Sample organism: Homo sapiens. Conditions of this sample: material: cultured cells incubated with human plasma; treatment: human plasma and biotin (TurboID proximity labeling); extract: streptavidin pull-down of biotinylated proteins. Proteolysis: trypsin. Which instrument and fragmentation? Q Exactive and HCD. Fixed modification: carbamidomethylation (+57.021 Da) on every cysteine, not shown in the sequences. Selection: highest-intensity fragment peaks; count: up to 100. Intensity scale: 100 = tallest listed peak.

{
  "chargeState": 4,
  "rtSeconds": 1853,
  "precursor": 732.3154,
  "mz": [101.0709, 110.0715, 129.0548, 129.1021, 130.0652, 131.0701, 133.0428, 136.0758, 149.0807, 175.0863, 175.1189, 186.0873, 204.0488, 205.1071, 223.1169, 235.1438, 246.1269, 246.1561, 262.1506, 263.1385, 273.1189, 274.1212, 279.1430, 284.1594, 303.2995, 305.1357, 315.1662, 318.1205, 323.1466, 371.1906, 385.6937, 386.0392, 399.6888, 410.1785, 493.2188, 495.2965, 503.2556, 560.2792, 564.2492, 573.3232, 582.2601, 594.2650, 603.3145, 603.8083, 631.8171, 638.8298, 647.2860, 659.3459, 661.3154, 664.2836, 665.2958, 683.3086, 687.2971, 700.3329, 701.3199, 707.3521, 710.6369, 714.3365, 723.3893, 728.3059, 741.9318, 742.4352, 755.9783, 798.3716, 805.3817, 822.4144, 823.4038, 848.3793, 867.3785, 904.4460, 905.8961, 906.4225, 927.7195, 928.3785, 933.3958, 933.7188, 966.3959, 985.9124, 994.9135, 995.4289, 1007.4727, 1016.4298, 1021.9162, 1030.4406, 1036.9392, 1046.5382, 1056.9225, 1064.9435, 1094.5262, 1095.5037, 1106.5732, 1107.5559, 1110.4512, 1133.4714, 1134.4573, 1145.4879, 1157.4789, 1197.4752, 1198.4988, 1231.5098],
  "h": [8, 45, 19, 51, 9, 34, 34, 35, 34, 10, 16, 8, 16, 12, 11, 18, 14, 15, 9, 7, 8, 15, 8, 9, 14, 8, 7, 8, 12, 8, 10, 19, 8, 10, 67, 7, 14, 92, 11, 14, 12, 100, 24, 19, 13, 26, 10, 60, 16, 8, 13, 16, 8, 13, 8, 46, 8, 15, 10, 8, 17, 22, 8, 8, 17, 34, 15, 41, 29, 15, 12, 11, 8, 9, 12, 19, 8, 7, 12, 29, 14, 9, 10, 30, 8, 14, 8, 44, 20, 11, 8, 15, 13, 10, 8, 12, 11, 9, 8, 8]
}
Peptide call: KCLCVHGTCN[+0.9840]NRIDSDGACLTGTCR
Match probability: 95%
Runners-up: -
Mods: deamidation on N10
Formula: C112H188N40O42S5
Precursor error: -2.8 ppm
Explained intensity: 37%
Cleavages seen: 15 of 24
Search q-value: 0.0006
Species: Homo sapiens
Peak labels:
- 110.0715: immonium H
- 133.0428: immonium C(cam)
- 175.1189: y1
- 273.1189: b4-NH3++
- 318.1205: y2-NH3
- 399.6888: b6++
- 493.2188: y4
- 594.2650: y5
- 661.3154: b5
- 664.2836: b11-H2O++
- 687.2971: b18+++
- 707.3521: y6
- 755.9783: y20+++
- 798.3716: b6
- 848.3793: y15++
- 867.3785: y7
- 905.8961: y16++
- 933.3958: y24+++
- 966.3959: b16++
- 985.9124: y17++
- 994.9135: b17++
- 995.4289: y9
- 1021.9162: b18-NH3++
- 1030.4406: b18++
- 1064.9435: y19++
- 1110.4512: y10
- 1133.4714: y20++
- 1197.4752: y11
- 1231.5098: b10